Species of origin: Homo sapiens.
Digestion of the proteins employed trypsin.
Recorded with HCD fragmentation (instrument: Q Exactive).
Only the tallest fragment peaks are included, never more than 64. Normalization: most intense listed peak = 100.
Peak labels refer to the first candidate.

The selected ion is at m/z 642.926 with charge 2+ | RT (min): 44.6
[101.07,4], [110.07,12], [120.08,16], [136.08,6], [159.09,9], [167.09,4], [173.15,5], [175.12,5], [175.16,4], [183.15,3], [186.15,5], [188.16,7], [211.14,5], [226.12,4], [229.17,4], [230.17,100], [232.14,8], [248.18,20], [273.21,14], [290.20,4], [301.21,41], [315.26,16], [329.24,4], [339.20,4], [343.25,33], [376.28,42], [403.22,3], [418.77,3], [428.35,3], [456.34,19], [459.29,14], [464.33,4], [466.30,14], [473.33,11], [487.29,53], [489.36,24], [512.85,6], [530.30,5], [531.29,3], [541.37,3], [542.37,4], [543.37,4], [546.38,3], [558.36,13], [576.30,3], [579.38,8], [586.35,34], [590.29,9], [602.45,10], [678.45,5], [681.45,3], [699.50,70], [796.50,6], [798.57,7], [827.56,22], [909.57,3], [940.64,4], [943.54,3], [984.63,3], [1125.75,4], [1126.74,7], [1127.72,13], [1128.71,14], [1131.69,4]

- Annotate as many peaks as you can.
  376.28,y1
489.36,y2
602.45,y3
699.50,y4
798.57,y5
984.63,y6
301.21,b1
487.29,b2
586.35,b3
796.50,b5
909.57,b6
273.21,a1
459.29,a2
558.36,a3
183.15,int(PL-28)
211.14,int(PL)
159.09,W immonium
230.17,tag ion

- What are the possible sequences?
  1) (+229.16)-AWVPLLK(+229.16) - almost certain

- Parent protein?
  Dedicator of cytokinesis protein 11 (DOCK11, Q5JSL3), residues 758 to 764.

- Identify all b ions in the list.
  b1, b2, b3, b5 and b6.

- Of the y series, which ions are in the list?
  y1, y2, y3, y4, y5 and y6.